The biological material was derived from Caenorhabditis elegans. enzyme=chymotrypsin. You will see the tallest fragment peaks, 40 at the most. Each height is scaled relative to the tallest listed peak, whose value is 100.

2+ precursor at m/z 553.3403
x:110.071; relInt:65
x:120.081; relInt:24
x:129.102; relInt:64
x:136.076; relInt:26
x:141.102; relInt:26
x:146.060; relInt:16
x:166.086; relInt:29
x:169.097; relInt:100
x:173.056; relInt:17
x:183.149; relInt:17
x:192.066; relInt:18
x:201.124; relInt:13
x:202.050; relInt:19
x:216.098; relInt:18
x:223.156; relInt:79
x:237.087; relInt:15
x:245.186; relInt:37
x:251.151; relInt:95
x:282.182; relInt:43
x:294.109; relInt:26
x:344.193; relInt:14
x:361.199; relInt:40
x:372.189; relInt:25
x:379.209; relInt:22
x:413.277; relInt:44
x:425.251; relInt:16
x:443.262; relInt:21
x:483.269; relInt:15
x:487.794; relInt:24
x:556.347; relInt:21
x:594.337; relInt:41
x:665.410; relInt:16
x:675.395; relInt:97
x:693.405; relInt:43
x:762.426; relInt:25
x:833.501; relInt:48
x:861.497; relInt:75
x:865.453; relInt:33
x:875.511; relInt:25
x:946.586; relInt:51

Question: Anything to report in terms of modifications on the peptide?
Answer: No, none.

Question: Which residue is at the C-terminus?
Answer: L/I = leucine or isoleucine.

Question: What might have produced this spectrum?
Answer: HLQSKVPAIL [very high, 99%]

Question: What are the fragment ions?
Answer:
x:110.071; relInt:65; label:Imm-H
x:120.081; relInt:24; label:?
x:129.102; relInt:64; label:?
x:136.076; relInt:26; label:?
x:141.102; relInt:26; label:internal PA-CO
x:146.060; relInt:16; label:?
x:166.086; relInt:29; label:?
x:169.097; relInt:100; label:internal PA
x:173.056; relInt:17; label:?
x:183.149; relInt:17; label:?
x:192.066; relInt:18; label:?
x:201.124; relInt:13; label:?
x:202.050; relInt:19; label:?
x:216.098; relInt:18; label:internal QS
x:223.156; relInt:79; label:a2
x:237.087; relInt:15; label:?
x:245.186; relInt:37; label:y2
x:251.151; relInt:95; label:b2
x:282.182; relInt:43; label:internal PAI
x:294.109; relInt:26; label:?
x:344.193; relInt:14; label:internal QSK
x:361.199; relInt:40; label:b3-H2O
x:372.189; relInt:25; label:?
x:379.209; relInt:22; label:b3
x:413.277; relInt:44; label:y4
x:425.251; relInt:16; label:?
x:443.262; relInt:21; label:internal QSKV
x:483.269; relInt:15; label:?
x:487.794; relInt:24; label:b9++
x:556.347; relInt:21; label:?
x:594.337; relInt:41; label:b5
x:665.410; relInt:16; label:a6
x:675.395; relInt:97; label:b6-H2O
x:693.405; relInt:43; label:b6
x:762.426; relInt:25; label:?
x:833.501; relInt:48; label:a8
x:861.497; relInt:75; label:b8
x:865.453; relInt:33; label:?
x:875.511; relInt:25; label:?
x:946.586; relInt:51; label:?

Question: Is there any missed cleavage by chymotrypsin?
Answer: Yes, 1: after L2.

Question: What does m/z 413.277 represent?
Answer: Ion y4 is the peak at m/z 413.277: the last 4 residues (PAIL), charge 1+.